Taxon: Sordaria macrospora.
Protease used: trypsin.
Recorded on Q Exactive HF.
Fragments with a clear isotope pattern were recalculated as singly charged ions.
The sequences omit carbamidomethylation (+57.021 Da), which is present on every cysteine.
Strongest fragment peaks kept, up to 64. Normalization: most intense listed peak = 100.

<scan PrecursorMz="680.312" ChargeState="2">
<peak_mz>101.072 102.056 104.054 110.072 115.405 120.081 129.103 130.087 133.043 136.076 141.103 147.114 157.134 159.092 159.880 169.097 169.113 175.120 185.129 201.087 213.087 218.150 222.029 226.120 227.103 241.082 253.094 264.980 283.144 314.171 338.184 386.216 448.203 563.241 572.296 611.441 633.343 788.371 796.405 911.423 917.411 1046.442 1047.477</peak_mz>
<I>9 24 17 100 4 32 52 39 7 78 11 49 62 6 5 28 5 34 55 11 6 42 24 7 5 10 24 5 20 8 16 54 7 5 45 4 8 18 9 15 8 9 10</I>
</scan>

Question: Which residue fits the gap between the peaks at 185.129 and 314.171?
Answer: The step is 129.042; glutamate (E) has residue mass 129.043 and matches it.

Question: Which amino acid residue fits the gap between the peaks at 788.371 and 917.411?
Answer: The gap comes to 129.040. The residue that fits is glutamate (E), residue mass 129.043.

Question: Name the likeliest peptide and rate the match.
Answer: LAEEETDWPNR
Certainty: almost certain, 99%

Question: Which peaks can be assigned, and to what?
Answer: y1 = 175.12; y3 = 386.22; y4 = 572.30; y6 = 788.37; y7 = 917.41; b2 = 185.13; b3 = 314.17; a2 = 157.13; E immonium = 102.06; W immonium = 159.09